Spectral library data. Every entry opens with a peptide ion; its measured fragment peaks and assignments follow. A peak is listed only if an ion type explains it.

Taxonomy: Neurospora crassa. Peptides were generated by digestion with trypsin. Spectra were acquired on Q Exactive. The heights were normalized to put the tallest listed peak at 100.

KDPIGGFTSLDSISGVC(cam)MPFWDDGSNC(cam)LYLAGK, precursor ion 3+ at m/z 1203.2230
mz=104.053, abundance=12, annotation=Imm-M
mz=120.081, abundance=31, annotation=Imm-F
mz=129.103, abundance=76, annotation=y1-H2O
mz=130.087, abundance=17, annotation=y1-NH3
mz=133.044, abundance=35, annotation=Imm-C(cam)
mz=136.076, abundance=23, annotation=Imm-Y
mz=147.113, abundance=30, annotation=y1
mz=159.092, abundance=21, annotation=Imm-W
mz=173.128, abundance=11, annotation=SL-CO internal
mz=183.150, abundance=23, annotation=PI-CO internal
mz=186.124, abundance=17, annotation=y2-H2O
mz=201.123, abundance=16, annotation=SL internal
mz=204.135, abundance=85, annotation=y2
mz=211.145, abundance=13, annotation=PI internal
mz=217.135, abundance=73, annotation=PF-CO internal
mz=226.119, abundance=19, annotation=b2-H2O
mz=244.129, abundance=30, annotation=b2
mz=245.131, abundance=100, annotation=PF internal
mz=249.160, abundance=14, annotation=LY-CO internal
mz=264.084, abundance=11, annotation=C(cam)M-CO internal
mz=275.172, abundance=90, annotation=y3
mz=277.155, abundance=18, annotation=LY internal
mz=292.079, abundance=10, annotation=C(cam)M internal
mz=316.151, abundance=16, annotation=SLD internal
mz=317.128, abundance=9, annotation=GVC(cam) internal
mz=376.168, abundance=14, annotation=MPF internal
mz=388.256, abundance=67, annotation=y4
mz=431.209, abundance=10, annotation=PFW internal
mz=454.266, abundance=21, annotation=b4
mz=546.235, abundance=27, annotation=PFWD internal
mz=551.321, abundance=40, annotation=y5
mz=664.402, abundance=9, annotation=y6
mz=715.375, abundance=15, annotation=b7
mz=824.432, abundance=11, annotation=y7
mz=871.896, abundance=10, annotation=y15++
mz=938.487, abundance=11, annotation=y8
mz=1016.529, abundance=9, annotation=b10
mz=1082.538, abundance=19, annotation=y10
mz=1131.564, abundance=11, annotation=b11
mz=1197.559, abundance=17, annotation=y11
mz=1200.594, abundance=11, annotation=b12-H2O
mz=1218.600, abundance=15, annotation=b12
mz=1312.591, abundance=22, annotation=y12
mz=1331.689, abundance=11, annotation=b13
mz=1498.657, abundance=14, annotation=y13
Posterior probability: 99%

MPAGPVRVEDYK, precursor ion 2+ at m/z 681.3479
mz=104.054, abundance=47, annotation=Imm-M
mz=112.087, abundance=5, annotation=Imm-R-NH3
mz=129.103, abundance=100, annotation=y1-H2O
mz=130.087, abundance=36, annotation=y1-NH3
mz=136.076, abundance=44, annotation=Imm-Y
mz=141.102, abundance=24, annotation=PA-CO internal
mz=147.113, abundance=69, annotation=y1
mz=155.081, abundance=6, annotation=GP internal
mz=169.097, abundance=18, annotation=PA internal
mz=201.106, abundance=22, annotation=a2
mz=226.119, abundance=15, annotation=PAG internal
mz=229.100, abundance=5, annotation=b2
mz=292.166, abundance=6, annotation=y2-H2O
mz=300.139, abundance=24, annotation=b3
mz=310.177, abundance=97, annotation=y2
mz=425.204, abundance=5, annotation=y3
mz=567.303, abundance=7, annotation=y10++
mz=615.825, abundance=19, annotation=y11++
mz=1052.520, abundance=67, annotation=b10
mz=1062.571, abundance=35, annotation=y9
mz=1116.552, abundance=5, annotation=y10-NH3
mz=1133.600, abundance=28, annotation=y10
mz=1230.641, abundance=15, annotation=y11
Posterior probability: 99%